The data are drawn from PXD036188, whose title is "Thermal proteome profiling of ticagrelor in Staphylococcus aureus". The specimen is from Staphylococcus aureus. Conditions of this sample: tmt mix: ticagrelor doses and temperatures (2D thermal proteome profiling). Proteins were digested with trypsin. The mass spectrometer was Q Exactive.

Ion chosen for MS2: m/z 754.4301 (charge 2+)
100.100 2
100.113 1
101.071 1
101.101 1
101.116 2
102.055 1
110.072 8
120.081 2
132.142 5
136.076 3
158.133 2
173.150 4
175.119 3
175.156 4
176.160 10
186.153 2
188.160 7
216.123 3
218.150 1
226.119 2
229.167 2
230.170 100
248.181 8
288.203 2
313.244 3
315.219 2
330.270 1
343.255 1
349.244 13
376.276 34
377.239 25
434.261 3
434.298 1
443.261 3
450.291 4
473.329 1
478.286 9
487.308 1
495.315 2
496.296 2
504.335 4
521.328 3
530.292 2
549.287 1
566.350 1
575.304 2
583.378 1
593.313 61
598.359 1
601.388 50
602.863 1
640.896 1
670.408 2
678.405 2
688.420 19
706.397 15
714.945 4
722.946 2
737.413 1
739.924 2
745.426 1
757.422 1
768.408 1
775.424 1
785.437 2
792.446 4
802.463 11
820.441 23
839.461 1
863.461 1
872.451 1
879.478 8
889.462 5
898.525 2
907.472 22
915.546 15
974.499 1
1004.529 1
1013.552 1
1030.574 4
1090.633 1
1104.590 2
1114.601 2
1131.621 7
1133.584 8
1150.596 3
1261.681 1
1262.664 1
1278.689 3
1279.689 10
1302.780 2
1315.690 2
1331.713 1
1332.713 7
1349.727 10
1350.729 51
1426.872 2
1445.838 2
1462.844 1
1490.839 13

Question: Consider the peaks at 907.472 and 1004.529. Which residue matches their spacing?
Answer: The gap amounts to 97.057; the matching residue is proline (P) at residue mass 97.053.

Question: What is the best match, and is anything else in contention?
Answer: (tmt)-FTDLNSPQK(tmt)
Certainty: almost certain, 99%

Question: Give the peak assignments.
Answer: 101.071 [Q immonium]; 120.081 [F immonium]; 226.119 [PQ internal]; 230.170 [tag ion]; 349.244 [a1]; 376.276 [y1]; 377.239 [b1]; 450.291 [a2]; 478.286 [b2]; 487.308 [y2-NH3]; 504.335 [y2]; 575.304 [b3-H2O]; 583.378 [y3-H2O]; 593.313 [b3]; 601.388 [y3]; 670.408 [y4-H2O]; 678.405 [a4]; 688.420 [y4]; 706.397 [b4]; 745.426 [precursor-H2O 2+]; 785.437 [y5-NH3]; 792.446 [a5]; 802.463 [y5]; 820.441 [b5]; 879.478 [a6]; 889.462 [b6-H2O]; 898.525 [y6-NH3]; 907.472 [b6]; 915.546 [y6]; 1004.529 [b7]; 1013.552 [y7-NH3]; 1030.574 [y7]; 1114.601 [y8-NH3]; 1131.621 [y8]

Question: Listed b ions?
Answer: b1, b2, b3, b4, b5, b6 and b7.

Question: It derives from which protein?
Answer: Small ribosomal subunit protein uS12 (rpsL, P0A0G7), residues 35 to 43.

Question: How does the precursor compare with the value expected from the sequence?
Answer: Taking 754.4297 as the calculated m/z, the error equals +0.6 ppm.

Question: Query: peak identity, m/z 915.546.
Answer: m/z 915.546 is labelled y6, which refers to the last 6 residues (LNSPQK), charge 1+.